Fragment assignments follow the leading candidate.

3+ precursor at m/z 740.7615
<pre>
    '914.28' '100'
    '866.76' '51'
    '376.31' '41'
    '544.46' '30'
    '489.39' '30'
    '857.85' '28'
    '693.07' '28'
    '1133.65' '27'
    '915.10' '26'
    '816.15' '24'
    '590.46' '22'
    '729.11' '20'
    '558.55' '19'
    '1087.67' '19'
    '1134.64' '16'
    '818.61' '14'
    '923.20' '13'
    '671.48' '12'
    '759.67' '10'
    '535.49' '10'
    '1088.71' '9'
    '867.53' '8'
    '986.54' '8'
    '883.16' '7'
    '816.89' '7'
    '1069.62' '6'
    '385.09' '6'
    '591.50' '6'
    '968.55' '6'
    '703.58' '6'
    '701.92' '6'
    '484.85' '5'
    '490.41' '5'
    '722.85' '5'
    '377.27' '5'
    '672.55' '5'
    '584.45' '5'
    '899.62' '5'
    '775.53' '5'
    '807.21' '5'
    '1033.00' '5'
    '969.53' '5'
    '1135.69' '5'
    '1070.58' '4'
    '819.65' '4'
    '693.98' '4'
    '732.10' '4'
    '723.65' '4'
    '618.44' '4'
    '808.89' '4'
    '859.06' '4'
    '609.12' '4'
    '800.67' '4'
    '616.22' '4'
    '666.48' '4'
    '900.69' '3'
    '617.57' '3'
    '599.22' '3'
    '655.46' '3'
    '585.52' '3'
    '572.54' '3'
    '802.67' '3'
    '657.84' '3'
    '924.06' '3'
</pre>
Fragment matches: y1 +K[TMT6plex] = 376.31 | y2 +L = 489.39 | y3 +T = 590.46 | y4 +L = 703.58 | y5 +D = 818.61 | y8 +PTA = 1087.67 | y8++ = 544.46 | y12++ = 775.53 | b4 = 584.45 | b5 +S = 671.48 | b7 +PM = 899.62 | b8 +S = 986.54 | b9 +F = 1133.65 | b11++ +PT = 666.48 | b12++ +A = 701.92 | b13++ +D = 759.67 | b14++ +L = 816.15 | b15++ +T = 866.76 | b16++ +L = 923.20 | y8-H2O++ = 535.49 | b8-H2O = 968.55 | b9-H2O++ = 558.55 | b12-H2O++ = 693.07 | b16-H2O++ = 914.28 | y1 iso1 = 377.27 | y2 iso1 = 490.41 | y3 iso1 = 591.50 | b5 iso1 = 672.55 | y5 iso1 = 819.65 | b7 iso1 = 900.69 | b8-H2O iso1 = 969.53 | y8 iso1 = 1088.71 | b9 iso1 = 1134.64
Best match: [TMT6plex]-AIGLSPMSFPTADLTLK[TMT6plex] (confidence 99%)
Modified residues: a TMT 6/10/11-plex tag on the N-terminus and a TMT 6/10/11-plex tag on K17
Chemical formula: C96[13C]8H172N20[15N]2O28S
Monoisotopic mass: 2219.2641 Da
Precursor mass error: -0.7 ppm
Share of listed intensity explained: 74%
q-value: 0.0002
Protein: Protein PRRC2B (PRRC2B, Q5JSZ5)
Position in protein: 1839-1855
Species: Homo sapiens
Stretches of unproven order: A1-L4, P6-M7, P10-T11

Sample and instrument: Organism of origin: Homo sapiens. Proteolysis: trypsin. How were the spectra acquired? On Orbitrap Fusion Lumos, using CID. Fragments were measured at unit resolution, so match them within 0.5 m/z.